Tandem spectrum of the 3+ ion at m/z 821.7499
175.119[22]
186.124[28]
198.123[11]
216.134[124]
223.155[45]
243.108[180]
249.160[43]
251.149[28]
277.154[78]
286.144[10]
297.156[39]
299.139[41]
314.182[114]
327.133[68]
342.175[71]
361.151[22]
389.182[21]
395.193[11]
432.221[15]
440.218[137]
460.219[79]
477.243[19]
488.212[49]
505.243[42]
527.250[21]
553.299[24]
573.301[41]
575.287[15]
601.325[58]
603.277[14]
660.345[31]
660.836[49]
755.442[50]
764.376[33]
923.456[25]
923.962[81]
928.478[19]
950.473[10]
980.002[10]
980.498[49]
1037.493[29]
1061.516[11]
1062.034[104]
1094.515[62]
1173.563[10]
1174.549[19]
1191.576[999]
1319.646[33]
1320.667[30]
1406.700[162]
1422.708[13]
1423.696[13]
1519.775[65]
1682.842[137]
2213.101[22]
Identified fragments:
175.119  y1 +R
950.473  y8
1037.493  y9 +S
1094.515  y10 +G
1191.576  y11 +P
1319.646  y12 +K
660.345  y12++
1406.700  y13 +S
1519.775  y14 +L
1682.842  y15 +Y
923.456  y16++ +Y
980.002  y17++ +L
1061.516  y18++ +Y
243.108  b3 +AGN
342.175  b4 +V
505.243  b5 +Y
1173.563  y11-H2O
1174.549  y11-NH3
488.212  b5-NH3
764.376  b7-NH3
314.182  a4
477.243  a5
198.123  int(SK-H2O)
216.134  int(SK)
249.160  int(YL-CO)
277.154  int(YL)
299.139  int(YY-CO)
327.133  int(YY)
440.218  int(YLY)
527.250  int(YYLS)
553.299  int(LYYL)
603.277  int(YLYY)
First choice: AGNVYLYYLSKPGSEGYANIQR
Conf.: 0.99
Mods: none
Molecular formula: C112H167N29O34
Precursor error: +2.0 ppm
Backbone bonds with an ion: 13 of 21
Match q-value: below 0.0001
Organism: Sordaria macrospora
Measured neutral mass: 2462.228 Da
Order taken from the database: A1-N3, E15-Q21

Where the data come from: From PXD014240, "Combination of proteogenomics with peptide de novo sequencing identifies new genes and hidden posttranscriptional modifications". Source organism: Sordaria macrospora. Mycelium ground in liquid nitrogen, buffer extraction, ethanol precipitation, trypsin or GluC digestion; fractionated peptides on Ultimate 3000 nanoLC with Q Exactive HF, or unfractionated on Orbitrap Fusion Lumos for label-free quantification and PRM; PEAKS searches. The sample: strain: R19027 (wild type); genotype: wild type; genome: PRJNA391581; material: mycelium; time: 7 days; medium: BMM liquid medium; method: trypsin digestion, pH 8. The sample was digested using trypsin.